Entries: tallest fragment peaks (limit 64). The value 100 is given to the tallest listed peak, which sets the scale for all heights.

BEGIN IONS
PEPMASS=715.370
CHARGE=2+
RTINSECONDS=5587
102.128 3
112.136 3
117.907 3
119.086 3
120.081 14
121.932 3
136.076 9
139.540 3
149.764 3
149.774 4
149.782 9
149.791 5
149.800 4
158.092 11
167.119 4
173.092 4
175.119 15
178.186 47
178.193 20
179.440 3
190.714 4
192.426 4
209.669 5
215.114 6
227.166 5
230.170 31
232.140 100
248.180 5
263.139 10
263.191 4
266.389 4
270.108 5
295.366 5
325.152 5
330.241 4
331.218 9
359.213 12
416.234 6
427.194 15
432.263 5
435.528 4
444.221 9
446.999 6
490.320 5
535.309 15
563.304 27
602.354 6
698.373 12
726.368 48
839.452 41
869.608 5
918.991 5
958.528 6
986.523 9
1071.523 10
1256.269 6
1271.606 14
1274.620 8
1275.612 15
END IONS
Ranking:
1. [TMT6plex]-EGFYLFPDGR 99%
Modified residues: a TMT 6/10/11-plex tag on the N-terminus
Theoretical neutral mass: 1428.7241 Da
Cleavages seen: 8 of 9
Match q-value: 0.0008
From protein: E3 ubiquitin-protein ligase CBL (CBL, P22681)
Position in protein: 334-343
Neutral mass: 1428.725 Da
Order taken from the database: P7-D8
Peak assignments:
- imm F, 120.08
- imm Y, 136.08
- y1-NH3, 158.09
- y1, 175.12
- y2-NH3, 215.11
- tag ion, 230.17
- y2, 232.14
- int. PDG, 270.11
- a1, 331.22
- b1, 359.21
- b2, 416.23
- y4-NH3, 427.19
- y4, 444.22
- a3, 535.31
- b3, 563.30
- a4, 698.37
- b4, 726.37
- b5, 839.45
- a6, 958.53
- b6, 986.52
- y9, 1071.52

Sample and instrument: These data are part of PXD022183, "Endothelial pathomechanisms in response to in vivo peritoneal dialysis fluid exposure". Species sampled: Homo sapiens. Digestion: trypsin. The fragmentation method was HCD, and the measurements were made on Q Exactive.